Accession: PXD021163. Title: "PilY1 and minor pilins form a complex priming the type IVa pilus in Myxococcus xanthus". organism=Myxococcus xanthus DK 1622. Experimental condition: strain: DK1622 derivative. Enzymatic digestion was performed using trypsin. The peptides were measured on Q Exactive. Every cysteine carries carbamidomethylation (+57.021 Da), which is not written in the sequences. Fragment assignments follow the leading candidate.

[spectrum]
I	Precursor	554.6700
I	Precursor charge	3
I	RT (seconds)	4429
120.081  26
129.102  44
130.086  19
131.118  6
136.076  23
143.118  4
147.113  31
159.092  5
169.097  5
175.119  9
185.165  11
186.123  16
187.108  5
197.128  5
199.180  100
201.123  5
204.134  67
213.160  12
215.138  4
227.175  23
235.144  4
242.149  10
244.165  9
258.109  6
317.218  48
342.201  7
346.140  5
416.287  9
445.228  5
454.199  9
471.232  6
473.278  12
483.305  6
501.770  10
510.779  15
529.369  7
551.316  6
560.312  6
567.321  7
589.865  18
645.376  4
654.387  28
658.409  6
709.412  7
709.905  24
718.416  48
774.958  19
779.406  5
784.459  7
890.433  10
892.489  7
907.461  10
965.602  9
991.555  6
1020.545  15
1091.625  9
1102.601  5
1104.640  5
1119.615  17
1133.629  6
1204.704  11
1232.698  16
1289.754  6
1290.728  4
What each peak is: 129.102: y_1-H2O+, 130.086: y_1-NH3+, 147.113: y_1+, 185.165: int. LV-CO, 186.123: y_2-H2O+, 187.108: y_2-NH3+, 199.180: a_2+, 204.134: y_2+, 213.160: int. LV, 227.175: b_2+, 242.149: int. LQ, 258.109: int. QE, 317.218: y_3+, 342.201: int. ELV, 416.287: y_4+, 471.232: int. QEGR, 483.305: y_9++, 529.369: y_5+, 567.321: b_10++, 589.865: y_11++, 645.376: y_12-H2O++, 654.387: y_12++, 658.409: y_6+, 709.412: y_13-H2O++, 709.905: y_13-NH3++, 718.416: y_13++, 774.958: y_14++, 965.602: y_9+, 1133.629: b_10+, 1289.754: y_12-H2O+
Peptide call: ILQEGRPPLELVLGK, high, 99%
Elemental formula: C76H132N20O21 | Precursor mass error: +0.3 ppm | Bond coverage: 11 of 14 | Protein match: DUF4340 domain-containing protein (MXAN_0446, Q1DF57) | Species: Myxococcus xanthus | Precursor neutral mass: 1660.988 Da | Stretches of unproven order: G5-R6, P7-L9